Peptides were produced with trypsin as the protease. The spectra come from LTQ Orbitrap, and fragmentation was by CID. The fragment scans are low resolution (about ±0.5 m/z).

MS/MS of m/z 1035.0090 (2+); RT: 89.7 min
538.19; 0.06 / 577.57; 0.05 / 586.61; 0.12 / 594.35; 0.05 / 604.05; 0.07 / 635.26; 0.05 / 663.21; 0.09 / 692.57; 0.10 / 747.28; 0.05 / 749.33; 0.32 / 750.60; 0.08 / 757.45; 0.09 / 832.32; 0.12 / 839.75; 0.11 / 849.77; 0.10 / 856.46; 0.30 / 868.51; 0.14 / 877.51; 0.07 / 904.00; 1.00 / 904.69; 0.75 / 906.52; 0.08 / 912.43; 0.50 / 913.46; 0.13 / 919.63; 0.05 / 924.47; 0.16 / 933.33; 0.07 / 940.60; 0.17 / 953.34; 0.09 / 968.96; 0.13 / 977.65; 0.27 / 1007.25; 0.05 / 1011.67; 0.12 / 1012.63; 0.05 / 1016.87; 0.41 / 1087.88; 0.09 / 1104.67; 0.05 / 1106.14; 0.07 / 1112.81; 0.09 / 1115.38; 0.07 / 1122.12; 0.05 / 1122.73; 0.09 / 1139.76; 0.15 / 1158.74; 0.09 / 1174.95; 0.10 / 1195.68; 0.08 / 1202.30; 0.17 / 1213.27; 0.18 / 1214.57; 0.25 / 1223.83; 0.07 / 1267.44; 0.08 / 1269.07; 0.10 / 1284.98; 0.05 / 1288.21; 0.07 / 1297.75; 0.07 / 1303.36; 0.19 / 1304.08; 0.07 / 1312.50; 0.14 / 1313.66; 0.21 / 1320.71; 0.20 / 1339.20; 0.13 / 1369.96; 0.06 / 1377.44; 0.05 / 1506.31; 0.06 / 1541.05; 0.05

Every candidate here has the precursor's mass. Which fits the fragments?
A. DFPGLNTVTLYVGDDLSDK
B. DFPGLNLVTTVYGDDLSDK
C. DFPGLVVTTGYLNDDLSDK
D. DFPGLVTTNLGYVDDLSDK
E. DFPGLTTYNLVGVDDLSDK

B
b and y ions that find a matching peak: 9 for A, 14 for B, 7 for C, 8 for D and 7 for E.

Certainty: 99%
Assignments: 749.33 = y7 | 757.45 = b7 | 856.46 = b8 | 904.00 = y17++ | 912.43 = y8 | 913.46 = y8 M+1 | 977.65 = y18++ | 1195.68 = y11-H2O | 1312.50 = y12 | 1320.71 = b12